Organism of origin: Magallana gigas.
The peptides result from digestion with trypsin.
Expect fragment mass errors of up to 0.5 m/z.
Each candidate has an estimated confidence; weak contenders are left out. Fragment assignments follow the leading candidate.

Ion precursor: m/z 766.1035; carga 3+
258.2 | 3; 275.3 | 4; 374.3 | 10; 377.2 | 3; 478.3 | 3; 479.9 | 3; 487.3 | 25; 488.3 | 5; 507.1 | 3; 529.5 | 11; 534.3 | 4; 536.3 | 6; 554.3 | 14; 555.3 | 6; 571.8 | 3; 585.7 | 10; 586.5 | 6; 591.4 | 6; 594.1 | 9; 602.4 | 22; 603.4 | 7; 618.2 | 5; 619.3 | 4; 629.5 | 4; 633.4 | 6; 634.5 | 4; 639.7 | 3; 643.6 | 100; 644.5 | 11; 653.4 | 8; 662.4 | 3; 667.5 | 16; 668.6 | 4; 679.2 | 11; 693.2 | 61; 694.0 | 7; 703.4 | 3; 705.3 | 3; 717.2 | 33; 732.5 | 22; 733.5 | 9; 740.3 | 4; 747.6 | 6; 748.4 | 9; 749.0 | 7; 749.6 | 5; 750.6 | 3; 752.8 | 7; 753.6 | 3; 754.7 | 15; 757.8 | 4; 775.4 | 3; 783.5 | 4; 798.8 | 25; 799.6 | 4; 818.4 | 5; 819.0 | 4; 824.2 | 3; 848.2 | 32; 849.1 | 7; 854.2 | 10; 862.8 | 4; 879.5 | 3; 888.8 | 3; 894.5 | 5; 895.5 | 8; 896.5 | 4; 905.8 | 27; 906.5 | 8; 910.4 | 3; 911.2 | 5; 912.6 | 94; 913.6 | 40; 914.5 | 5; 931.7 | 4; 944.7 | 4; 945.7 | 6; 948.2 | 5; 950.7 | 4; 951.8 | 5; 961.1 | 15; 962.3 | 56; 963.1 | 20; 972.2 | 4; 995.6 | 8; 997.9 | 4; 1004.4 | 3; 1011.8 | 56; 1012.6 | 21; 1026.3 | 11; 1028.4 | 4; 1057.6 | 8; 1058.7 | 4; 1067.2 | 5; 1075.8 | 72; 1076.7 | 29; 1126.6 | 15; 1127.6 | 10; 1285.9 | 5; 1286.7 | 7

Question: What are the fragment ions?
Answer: y2-NH3 = 258.2, y2 = 275.3, y3 = 374.3, y4 = 487.3, y4 13C = 488.3, b10(2+) = 529.5, b5 = 534.3, b11(2+) = 585.7, y5 = 602.4, y5 13C = 603.4, b6 = 633.4, b12(2+) = 643.6, b13(2+) = 693.2, b7 = 732.5, b7 13C = 733.5, y6-NH3 = 748.4, b15(2+) = 848.2, y7-H2O = 894.5, y7-NH3 = 895.5, b16(2+) = 905.8, y7 = 912.6, y7 13C = 913.6, y16(2+) = 931.7, b9 = 944.7, b17(2+) = 962.3, b18(2+) = 1011.8, b10 = 1057.6, b10 13C = 1058.7, b19(2+) = 1075.8, y9 = 1126.6, y9 13C = 1127.6, b12 = 1285.9

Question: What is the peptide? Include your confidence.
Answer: {"VVHVVVVPDLLDVFYDLVQK": "99%"}

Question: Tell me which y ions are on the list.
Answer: y2, y3, y4, y5, y7, y9 and y16.